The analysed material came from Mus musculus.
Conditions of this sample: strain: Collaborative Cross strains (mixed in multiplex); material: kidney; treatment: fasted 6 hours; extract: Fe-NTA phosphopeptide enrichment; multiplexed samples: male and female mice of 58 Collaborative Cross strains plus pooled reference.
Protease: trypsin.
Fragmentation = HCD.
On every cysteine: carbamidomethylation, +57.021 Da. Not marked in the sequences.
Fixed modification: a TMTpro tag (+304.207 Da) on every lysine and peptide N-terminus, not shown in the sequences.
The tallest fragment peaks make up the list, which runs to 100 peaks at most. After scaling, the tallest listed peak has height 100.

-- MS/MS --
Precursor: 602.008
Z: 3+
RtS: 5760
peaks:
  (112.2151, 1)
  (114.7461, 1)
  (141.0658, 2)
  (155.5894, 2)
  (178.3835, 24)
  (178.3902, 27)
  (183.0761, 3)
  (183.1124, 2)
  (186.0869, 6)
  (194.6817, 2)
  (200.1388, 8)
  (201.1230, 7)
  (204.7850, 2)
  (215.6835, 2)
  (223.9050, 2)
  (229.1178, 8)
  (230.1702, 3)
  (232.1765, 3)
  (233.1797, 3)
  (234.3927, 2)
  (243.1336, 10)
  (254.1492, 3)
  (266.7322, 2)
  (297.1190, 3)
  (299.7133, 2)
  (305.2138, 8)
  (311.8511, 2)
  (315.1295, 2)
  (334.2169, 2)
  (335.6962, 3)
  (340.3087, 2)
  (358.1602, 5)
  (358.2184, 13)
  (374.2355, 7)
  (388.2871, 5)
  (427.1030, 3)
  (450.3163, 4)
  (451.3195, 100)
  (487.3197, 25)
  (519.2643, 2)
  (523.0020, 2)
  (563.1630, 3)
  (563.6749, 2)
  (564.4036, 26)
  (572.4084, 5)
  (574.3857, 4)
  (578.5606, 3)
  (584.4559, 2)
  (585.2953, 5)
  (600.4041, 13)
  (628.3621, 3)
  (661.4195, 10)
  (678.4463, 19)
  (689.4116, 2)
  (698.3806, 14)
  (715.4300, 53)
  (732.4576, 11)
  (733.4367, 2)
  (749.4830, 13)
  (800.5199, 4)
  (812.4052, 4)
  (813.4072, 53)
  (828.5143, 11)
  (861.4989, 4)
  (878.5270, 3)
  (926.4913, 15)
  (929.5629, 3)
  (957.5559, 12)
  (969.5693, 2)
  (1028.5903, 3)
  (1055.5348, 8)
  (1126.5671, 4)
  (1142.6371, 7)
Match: S[Phospho]LLDLEANIK 0.99
PTMs: phosphorylation on S1; Formula: C65[13C]14H137N14[15N]4O26P; Monoisotopic mass: 1803.0040 Da; Explained intensity: 72%; Backbone bonds with an ion: 8 of 9; From protein: 2-Hydroxyacid oxidase 2 (Hao2, Q9NYQ2); Protein's organism: Mus musculus; Order not shown by the fragments: S1-L2
Fragment annotation:
451.3195	y1
813.4072	b4
715.4300	b4-H3PO4
564.4036	y2
487.3197	b2-H3PO4
678.4463	y3
926.4913	b5
698.3806	b3
600.4041	b3-H3PO4
749.4830	y4
957.5559	b6-H3PO4
828.5143	b5-H3PO4
732.4576	y4-NH3
661.4195	y3-NH3
243.1336	internal LE
229.1178	internal LD
1055.5348	b6
305.2138	intact tag
1142.6371	b8-H3PO4
201.1230	internal LD-CO
186.0869	internal AN
358.1602	internal DLE
585.2953	b2
861.4989	y5-NH3
1126.5671	b7
297.1190	internal EAN-H2O
878.5270	y5
1028.5903	b7-H3PO4
315.1295	internal EAN